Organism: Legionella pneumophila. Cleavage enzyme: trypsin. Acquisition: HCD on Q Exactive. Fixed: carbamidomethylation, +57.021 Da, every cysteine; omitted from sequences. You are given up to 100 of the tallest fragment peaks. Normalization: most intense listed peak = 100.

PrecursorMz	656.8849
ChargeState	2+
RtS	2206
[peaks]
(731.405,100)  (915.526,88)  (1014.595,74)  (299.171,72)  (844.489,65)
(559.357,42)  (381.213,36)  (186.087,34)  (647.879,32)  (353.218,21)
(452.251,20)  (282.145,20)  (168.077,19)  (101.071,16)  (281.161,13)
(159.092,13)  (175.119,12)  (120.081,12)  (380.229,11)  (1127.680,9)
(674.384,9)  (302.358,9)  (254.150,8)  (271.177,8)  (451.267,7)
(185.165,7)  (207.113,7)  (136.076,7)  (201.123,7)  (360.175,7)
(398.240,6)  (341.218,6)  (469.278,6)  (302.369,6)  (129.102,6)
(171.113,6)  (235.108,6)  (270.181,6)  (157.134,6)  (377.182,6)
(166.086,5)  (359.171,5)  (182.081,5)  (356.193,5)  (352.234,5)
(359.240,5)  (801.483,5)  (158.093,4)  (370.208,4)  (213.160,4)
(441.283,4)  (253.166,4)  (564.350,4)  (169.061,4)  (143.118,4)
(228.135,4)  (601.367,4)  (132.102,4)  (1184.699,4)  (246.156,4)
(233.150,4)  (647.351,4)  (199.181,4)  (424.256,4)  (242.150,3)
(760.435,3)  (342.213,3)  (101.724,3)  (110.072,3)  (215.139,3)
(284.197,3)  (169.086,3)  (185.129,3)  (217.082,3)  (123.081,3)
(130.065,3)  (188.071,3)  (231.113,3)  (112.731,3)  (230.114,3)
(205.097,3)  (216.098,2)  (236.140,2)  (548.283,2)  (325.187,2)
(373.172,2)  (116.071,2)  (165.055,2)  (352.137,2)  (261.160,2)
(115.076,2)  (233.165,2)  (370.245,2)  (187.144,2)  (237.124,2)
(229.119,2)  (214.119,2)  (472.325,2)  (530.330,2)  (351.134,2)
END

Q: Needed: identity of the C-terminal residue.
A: Arginine, R.

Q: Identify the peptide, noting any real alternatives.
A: QGIVAIGDSIIAR, probability 99%

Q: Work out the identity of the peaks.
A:
- 731.405: y7
- 915.526: y9
- 1014.595: y10
- 299.171: b3
- 844.489: y8
- 559.357: y5
- 381.213: b4-17
- 186.087: b2
- 647.879: precursor-18(2+)
- 452.251: b5-17
- 282.145: b3-17
- 168.077: b2-18
- 101.071: a1
- 281.161: b3-18
- 175.119: y1
- 380.229: b4-18
- 1127.680: y11
- 674.384: y6
- 271.177: a3
- 451.267: b5-18
- 185.165: internal-IV-28
- 201.123: internal-SI
- 398.240: b4
- 341.218: internal-GIVA
- 469.278: b5
- 171.113: internal-GI
- 270.181: internal-GIV
- 157.134: internal-AI-28
- 359.240: y3
- 158.093: a2
- 213.160: internal-IV
- 441.283: a5
- 169.061: b2-17
- 143.118: internal-GI-28
- 1184.699: y12
- 246.156: y2
- 242.150: internal-AIG
- 342.213: y3-17
- 284.197: internal-IVA
- 185.129: internal-AI
- 373.172: internal-IGDS
- 370.245: a4
- 472.325: y4

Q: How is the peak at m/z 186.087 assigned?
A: What appears at m/z 186.087 is b2, namely the first 2 residues (QG), charge 1+.

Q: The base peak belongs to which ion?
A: What appears at m/z 731.405 is y7, namely the last 7 residues (GDSIIAR), charge 1+.